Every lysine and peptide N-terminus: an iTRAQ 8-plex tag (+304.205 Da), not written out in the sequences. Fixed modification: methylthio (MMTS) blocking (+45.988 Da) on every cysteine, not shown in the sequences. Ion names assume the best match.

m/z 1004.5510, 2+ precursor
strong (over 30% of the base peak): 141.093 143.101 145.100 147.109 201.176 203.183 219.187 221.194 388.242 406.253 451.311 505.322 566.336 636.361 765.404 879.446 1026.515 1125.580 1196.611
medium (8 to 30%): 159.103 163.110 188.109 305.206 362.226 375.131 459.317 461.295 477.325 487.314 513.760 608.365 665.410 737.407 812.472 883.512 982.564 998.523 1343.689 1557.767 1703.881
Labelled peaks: 451.311 (y1), 566.336 (y2), 665.410 (y3), 812.472 (y4), 883.512 (y5), 982.564 (y6), 406.253 (b1), 505.322 (b2), 636.361 (b3), 765.404 (b4), 879.446 (b5), 1026.515 (b6), 1125.580 (b7), 1196.611 (b8), 1343.689 (b9), 1557.767 (b11), 487.314 (b2-18), 477.325 (a2), 608.365 (a3), 737.407 (a4), 998.523 (a6), 375.131 (internal-MEN), 305.206 (tag ion)
Candidate sequences:
1. TVMENFVAFVDK (99%)
Modifications: only the fixed ones; Matched intensity: 57%; Protein: Albumin (ALB, P02769); Taxon: Bos taurus; Observed mass: 2007.087 Da; Residues whose order the peaks leave open: none

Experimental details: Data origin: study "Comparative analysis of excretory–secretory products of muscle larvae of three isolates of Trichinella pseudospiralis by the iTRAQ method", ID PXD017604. The sample was sourced from Trichinella pseudospiralis. Recorded for this sample: material: excretory-secretory products of muscle larvae; time: muscle larva stage; isolates mixed: USA, Australia, Russia (2 channels each). The digestion used trypsin. Data acquired on Q Exactive.